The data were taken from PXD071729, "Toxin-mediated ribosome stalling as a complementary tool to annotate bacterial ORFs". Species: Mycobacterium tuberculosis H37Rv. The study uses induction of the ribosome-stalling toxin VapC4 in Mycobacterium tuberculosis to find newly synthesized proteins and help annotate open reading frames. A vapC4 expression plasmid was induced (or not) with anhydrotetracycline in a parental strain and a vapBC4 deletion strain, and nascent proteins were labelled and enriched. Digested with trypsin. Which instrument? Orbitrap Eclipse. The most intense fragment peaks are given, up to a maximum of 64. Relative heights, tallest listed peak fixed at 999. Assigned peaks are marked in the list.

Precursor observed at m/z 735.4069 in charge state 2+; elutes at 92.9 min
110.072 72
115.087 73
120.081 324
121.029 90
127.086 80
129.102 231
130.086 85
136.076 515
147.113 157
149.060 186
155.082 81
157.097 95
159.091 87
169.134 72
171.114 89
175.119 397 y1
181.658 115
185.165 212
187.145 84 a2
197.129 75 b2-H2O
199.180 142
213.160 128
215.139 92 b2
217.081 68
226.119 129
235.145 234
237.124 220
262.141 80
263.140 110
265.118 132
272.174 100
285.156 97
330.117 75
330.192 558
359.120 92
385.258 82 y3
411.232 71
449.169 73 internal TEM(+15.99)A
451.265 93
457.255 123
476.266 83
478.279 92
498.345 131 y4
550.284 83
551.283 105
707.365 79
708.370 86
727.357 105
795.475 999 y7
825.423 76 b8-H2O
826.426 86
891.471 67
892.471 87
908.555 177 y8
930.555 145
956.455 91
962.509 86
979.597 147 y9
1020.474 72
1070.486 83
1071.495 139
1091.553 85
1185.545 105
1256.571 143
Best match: LTEM(+15.99)ALPAELPLR
Estimated probability: 0.99
Runners-up: n/a
PTMs: oxidation on M4
Elemental formula: C65H112N16O20S
Theoretical neutral mass: 1468.7960 Da
Precursor mass error: +2.2 ppm
Intensity explained: 25%
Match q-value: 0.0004
From protein: ESX-3 secretion system protein EccD3 (eccD3, P9WNQ3)
Location: 19-31
Order taken from the database: L1-T2, E3-M4, P7-E9, P11-L12